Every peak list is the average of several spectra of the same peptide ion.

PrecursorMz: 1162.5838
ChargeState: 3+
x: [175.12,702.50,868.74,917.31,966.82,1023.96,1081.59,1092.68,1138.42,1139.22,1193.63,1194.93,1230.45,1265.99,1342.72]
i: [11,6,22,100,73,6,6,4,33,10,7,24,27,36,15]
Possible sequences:
- EEVGFEHQAAIMPDVPPPEQLLNLEEIRER, probability 90%
Modifications: none | Molecular formula: C153H241N41O50S | Calculated monoisotopic mass: 3484.7297 Da | Intensity explained: 97% | Cleavages seen: 11 of 29
Peak labels: y(1) 175.12 | y(5) 702.50 | y(14)(2+) 868.74 | y(15)(2+) 917.31 | y(16)(2+) 966.82 | y(17)(2+) 1023.96 | b(10)-NH3 1081.59 | b(20)-H2O(2+) 1092.68 | y(19)(2+) 1138.42 | b(11)-H2O 1193.63 | y(20)(2+) 1194.93 | y(21)(2+) 1230.45 | y(22)(2+) 1265.99 | b(12) 1342.72

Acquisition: Organism of origin: Zea mays. The data were collected using HCD fragmentation. Expect fragment mass errors of up to 0.5 m/z.